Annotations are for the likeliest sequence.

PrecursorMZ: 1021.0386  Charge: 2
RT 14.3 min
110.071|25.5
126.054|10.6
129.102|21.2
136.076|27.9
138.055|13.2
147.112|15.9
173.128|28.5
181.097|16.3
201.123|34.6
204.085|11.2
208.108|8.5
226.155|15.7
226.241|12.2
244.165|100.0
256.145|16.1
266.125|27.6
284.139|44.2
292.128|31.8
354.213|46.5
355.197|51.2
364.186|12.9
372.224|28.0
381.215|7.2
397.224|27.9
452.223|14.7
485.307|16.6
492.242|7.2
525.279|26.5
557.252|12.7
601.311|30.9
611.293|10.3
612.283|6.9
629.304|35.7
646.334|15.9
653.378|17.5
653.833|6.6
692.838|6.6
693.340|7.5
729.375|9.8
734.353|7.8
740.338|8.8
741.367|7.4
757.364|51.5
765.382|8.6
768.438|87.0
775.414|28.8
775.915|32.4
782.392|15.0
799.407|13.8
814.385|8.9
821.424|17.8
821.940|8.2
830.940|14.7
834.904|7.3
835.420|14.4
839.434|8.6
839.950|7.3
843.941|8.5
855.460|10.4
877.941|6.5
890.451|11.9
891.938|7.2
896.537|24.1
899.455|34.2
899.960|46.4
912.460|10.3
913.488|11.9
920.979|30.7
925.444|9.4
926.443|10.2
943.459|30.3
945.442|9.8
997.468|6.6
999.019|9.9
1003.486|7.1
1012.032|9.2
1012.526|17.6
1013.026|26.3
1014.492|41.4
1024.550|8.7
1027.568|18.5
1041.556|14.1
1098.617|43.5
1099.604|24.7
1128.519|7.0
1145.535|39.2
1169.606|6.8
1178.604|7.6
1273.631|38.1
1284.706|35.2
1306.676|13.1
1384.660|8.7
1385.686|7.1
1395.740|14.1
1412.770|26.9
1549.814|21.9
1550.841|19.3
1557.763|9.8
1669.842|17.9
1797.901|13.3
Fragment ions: 244.165 is y2 | 768.438 is y6 | 757.364 is b6 | 355.197 is y3-NH3 | 354.213 is y3-H2O | 899.960 is b14^2+ 13C | 284.139 is int PW | 1098.617 is y9 | 1014.492 is b8 | 1145.535 is b9 | 1273.631 is b10 | 629.304 is b5 | 1284.706 is y10 | 201.123 is b2 | 899.455 is b14^2+ | 775.915 is y12^2+ 13C | 292.128 is int YQ | 601.311 is a5 | 920.979 is y14^2+ | 943.459 is b7 | 775.414 is y12^2+ | 173.128 is a2 | 372.224 is y3 | 397.224 is int PWI | 136.076 is imm Y | 266.125 is int QH | 1412.770 is y11 | 525.279 is int PWIQ | 1013.026 is precursor-NH3^2+ 13C | 110.071 is imm H | 896.537 is y7 | 1549.814 is y12 | 129.102 is y1-H2O | 1027.568 is y8 | 1669.842 is b13 | 1012.526 is precursor-NH3^2+ | 485.307 is y4 | 256.145 is int PW-CO | 147.112 is y1 | 226.155 is y2-H2O | 452.223 is int HQK[Carboxymethyl] | 830.940 is y13-NH3^2+ | 835.420 is b13^2+ | 1395.740 is y11-NH3 | 1797.901 is b14 | 364.186 is b3 | 890.451 is b14-H2O^2+ | 611.293 is b5-H2O | 912.460 is y14-NH3^2+ | 926.443 is b7-NH3 | 925.444 is b7-H2O | 1012.032 is precursor-H2O^2+ | 740.338 is b6-NH3 | 839.434 is y13^2+ | 492.242 is b4 | 1128.519 is b9-NH3 | 612.283 is b5-NH3 | 997.468 is b8-NH3
Proposed peptides:
1. TVYQHQK[Carboxymethyl]AMKPWIQPK (confidence 75%)

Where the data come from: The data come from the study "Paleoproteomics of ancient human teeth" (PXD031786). The analysed material came from Homo sapiens. Recorded for this sample: material: ancient tooth. Protease for the digest: trypsin. Analysis was carried out on Orbitrap Exploris 480.